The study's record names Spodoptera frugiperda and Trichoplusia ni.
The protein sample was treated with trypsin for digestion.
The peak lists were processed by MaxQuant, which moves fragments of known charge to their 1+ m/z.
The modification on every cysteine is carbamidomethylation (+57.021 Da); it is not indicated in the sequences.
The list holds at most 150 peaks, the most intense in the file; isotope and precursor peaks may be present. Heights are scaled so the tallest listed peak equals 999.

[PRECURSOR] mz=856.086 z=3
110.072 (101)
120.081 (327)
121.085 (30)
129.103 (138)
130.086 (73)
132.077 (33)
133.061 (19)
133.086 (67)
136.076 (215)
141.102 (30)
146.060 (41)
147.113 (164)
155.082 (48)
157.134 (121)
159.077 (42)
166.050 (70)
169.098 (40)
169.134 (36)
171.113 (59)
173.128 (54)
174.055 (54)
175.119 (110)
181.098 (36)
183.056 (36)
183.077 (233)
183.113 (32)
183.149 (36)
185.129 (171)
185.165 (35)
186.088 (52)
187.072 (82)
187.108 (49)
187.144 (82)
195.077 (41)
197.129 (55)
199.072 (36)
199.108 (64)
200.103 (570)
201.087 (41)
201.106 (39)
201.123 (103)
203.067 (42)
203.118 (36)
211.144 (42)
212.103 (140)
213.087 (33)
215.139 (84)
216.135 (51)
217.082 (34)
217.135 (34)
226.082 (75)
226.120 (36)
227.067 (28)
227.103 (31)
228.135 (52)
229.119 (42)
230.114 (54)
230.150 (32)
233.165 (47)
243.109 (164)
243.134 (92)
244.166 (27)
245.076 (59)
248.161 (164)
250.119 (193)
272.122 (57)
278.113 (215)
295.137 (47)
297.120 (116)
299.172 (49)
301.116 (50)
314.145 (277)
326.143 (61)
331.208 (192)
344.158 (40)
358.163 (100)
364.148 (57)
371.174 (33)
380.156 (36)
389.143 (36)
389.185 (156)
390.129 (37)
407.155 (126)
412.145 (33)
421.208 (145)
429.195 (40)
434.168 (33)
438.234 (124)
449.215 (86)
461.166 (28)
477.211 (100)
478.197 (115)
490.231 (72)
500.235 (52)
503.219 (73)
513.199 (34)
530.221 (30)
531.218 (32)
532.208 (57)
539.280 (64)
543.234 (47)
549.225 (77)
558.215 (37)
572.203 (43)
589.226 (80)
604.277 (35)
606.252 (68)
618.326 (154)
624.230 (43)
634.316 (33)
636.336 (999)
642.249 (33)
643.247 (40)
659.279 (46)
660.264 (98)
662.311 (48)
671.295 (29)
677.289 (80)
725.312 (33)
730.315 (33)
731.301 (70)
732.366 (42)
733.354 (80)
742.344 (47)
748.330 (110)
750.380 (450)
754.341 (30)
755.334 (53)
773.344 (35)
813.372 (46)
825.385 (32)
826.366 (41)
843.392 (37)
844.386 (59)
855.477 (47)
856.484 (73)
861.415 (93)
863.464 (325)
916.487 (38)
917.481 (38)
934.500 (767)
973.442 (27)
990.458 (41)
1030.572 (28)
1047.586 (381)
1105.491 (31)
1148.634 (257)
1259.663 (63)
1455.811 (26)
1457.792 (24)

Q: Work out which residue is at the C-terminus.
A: K, that is, lysine.

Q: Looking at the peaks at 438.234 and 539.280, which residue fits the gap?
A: The separation is 101.046, consistent with threonine (T) at residue mass 101.048.

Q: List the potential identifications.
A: AQNYEAALEDANQTIALNPTW[Trp->Kynurenin]TK [0.90]

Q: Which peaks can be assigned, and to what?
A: 636.336 -> y5; 934.500 -> y8; 200.103 -> b2; 750.380 -> y6; 1047.586 -> y9; 863.464 -> y7; 314.145 -> b3; 1148.634 -> y10; 183.077 -> b2-17; 278.113 -> int(NY); 136.076 -> imm Y; 250.119 -> int(NY-28); 185.129 -> int(AL); 147.113 -> y1; 243.109 -> int(QN); 248.161 -> y2; 389.185 -> int(PTW[Trp->Kynurenin]); 618.326 -> y5-18; 421.208 -> y3-17; 212.103 -> int(NP); 129.103 -> y1-18; 407.155 -> int(NYE); 438.234 -> y3; 157.134 -> int(AL-28); 297.120 -> b3-17; 478.197 -> int(NYEA); 748.330 -> b7; 477.211 -> b4; 358.163 -> int(LED); 660.264 -> b6-17; 861.415 -> b8; 243.134 -> int(LE); 449.215 -> a4; 215.139 -> int(TI); 187.072 -> int(DA); 187.144 -> int(TI-28); 589.226 -> b5-17; 677.289 -> b6; 733.354 -> y6-17; 130.086 -> y1-17; 490.231 -> int(PTW[Trp->Kynurenin]T); 731.301 -> b7-17; 606.252 -> b5; 539.280 -> y4; 199.108 -> int(PT); 1259.663 -> y11-17; 245.076 -> int(ED); 844.386 -> b8-17; 171.113 -> int(PT-28); 364.148 -> int(YEA); 197.129 -> int(TI-18); 230.114 -> int(QT); 186.088 -> int(AN); 228.135 -> int(LN); 301.116 -> int(DAN); 299.172 -> int(ALN); 659.279 -> b6-18; 159.077 -> int(DA-28); 732.366 -> y6-18; 990.458 -> b9; 201.087 -> int(EA); 344.158 -> int(NQT); 201.106 -> b2 13C; 917.481 -> y8-17; 916.487 -> y8-18; 389.143 -> int(NYE-18); 181.098 -> int(PT-18); 217.082 -> int(ED-28); 371.174 -> int(PTW[Trp->Kynurenin]-18); 730.315 -> b7-18; 230.150 -> y2-18; 1105.491 -> b10; 227.067 -> int(ED-18)